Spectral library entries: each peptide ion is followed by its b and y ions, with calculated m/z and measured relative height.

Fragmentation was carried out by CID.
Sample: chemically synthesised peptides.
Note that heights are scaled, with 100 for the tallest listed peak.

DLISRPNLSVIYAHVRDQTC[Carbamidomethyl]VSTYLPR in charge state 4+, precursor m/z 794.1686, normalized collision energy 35
'272.172' '2' y2
'325.187' '1' y5++
'342.202' '1' b3
'385.256' '2' y3
'455.261' '2' b8++
'498.777' '6' b9++
'527.291' '1' b14+++
'548.319' '12' y4
'577.958' '9' y14+++
'585.336' '4' b5
'601.637' '3' y15+++
'604.854' '7' b11++
'612.348' '2' b16+++
'612.806' '2' y10++
'649.367' '9' y5
'650.690' '13' b17+++
'655.992' '15' y16+++
'670.319' '1' y11++
'682.388' '5' b6
'686.385' '3' b12++
'693.686' '14' y17+++
'721.904' '5' b13++
'726.709' '7' y18+++
'736.399' '25' y6
'748.370' '15' y12++
'755.720' '5' y19+++
'780.402' '16' b20+++
'797.904' '1' y13++
'813.425' '6' b21+++
'831.429' '1' y21+++
'835.467' '8' y7
'839.967' '7' b15++
'842.436' '6' b22+++
'863.780' '2' y22+++
'866.433' '52' y14++
'876.118' '3' b23+++
'901.952' '43' y15++
'909.515' '1' b8
'915.813' '3' y23+++
'918.018' '3' b16++
'930.473' '4' b24+++
'944.824' '28' y24+++
'968.168' '5' b25+++
'975.531' '7' b17++
'982.519' '28' y25+++
'983.484' '100' y16++
'995.498' '6' y8
'996.547' '11' b9
'1000.518' '2' b26+++
'1040.026' '36' y17++
'1089.560' '9' y18++
'1095.616' '21' b10
'1096.546' '17' y9
'1133.076' '5' y19++
'1170.100' '2' b20++
'1208.700' '13' b11
'1219.634' '2' b21++
'1224.604' '4' y10
'1371.763' '2' b12
'1442.800' '4' b13

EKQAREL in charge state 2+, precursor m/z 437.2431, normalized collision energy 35
'371.696' '27' b6++
'372.722' '36' y6++
'386.203' '9' b3
'417.246' '18' y3
'488.283' '45' y4
'616.341' '100' y5

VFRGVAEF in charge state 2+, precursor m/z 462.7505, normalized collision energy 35
'166.086' '43' y1
'230.637' '4' b4++
'247.144' '4' b2
'295.129' '7' y2
'315.690' '1' b6++
'366.166' '29' y3
'380.211' '31' b7++
'403.245' '7' b3
'522.256' '3' y5
'559.335' '30' b5
'630.372' '37' b6
'678.357' '13' y6
'759.415' '100' b7
'825.425' '3' y7

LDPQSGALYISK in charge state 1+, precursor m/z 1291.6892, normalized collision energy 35
'510.292' '2' y4
'623.376' '2' y5
'669.320' '2' b7
'751.435' '1' y7
'782.404' '3' b8
'838.467' '3' y8
'945.468' '11' b9
'1058.552' '12' b10
'1063.578' '100' y10
'1145.584' '3' b11

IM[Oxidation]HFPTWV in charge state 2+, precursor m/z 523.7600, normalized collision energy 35
'261.127' '1' b2
'304.166' '13' y2
'372.181' '1' b6++
'398.186' '6' b3
'405.213' '3' y3
'465.221' '100' b7++
'467.218' '2' y7++
'502.266' '18' y4
'545.254' '22' b4
'642.307' '2' b5
'649.334' '3' y5
'743.354' '23' b6
'786.393' '2' y6
'929.434' '11' b7

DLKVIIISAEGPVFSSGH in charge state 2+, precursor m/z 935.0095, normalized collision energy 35
'300.130' '2' y3
'357.213' '4' b3
'387.162' '8' y4
'456.282' '17' b4
'534.231' '13' y5
'541.826' '3' b10++
'569.366' '24' b5
'570.337' '8' b11++
'633.299' '2' y6
'668.398' '1' b13++
'682.450' '35' b6
'707.372' '3' y14++
'730.352' '30' y7
'741.932' '2' b14++
'785.448' '4' b15++
'787.373' '85' y8
'795.534' '43' b7
'820.954' '10' y16++
'828.964' '4' b16++
'857.475' '5' b17++
'877.496' '30' y17++
'882.566' '39' b8
'916.416' '37' y9
'953.603' '14' b9
'987.453' '49' y10
'1074.485' '100' y11
'1082.646' '40' b10
'1139.667' '17' b11
'1187.569' '57' y12
'1300.653' '39' y13
'1335.788' '6' b13
'1413.737' '29' y14
'1482.857' '6' b14
'1512.806' '9' y15
'1569.889' '2' b15
'1656.921' '1' b16
'1713.942' '2' b17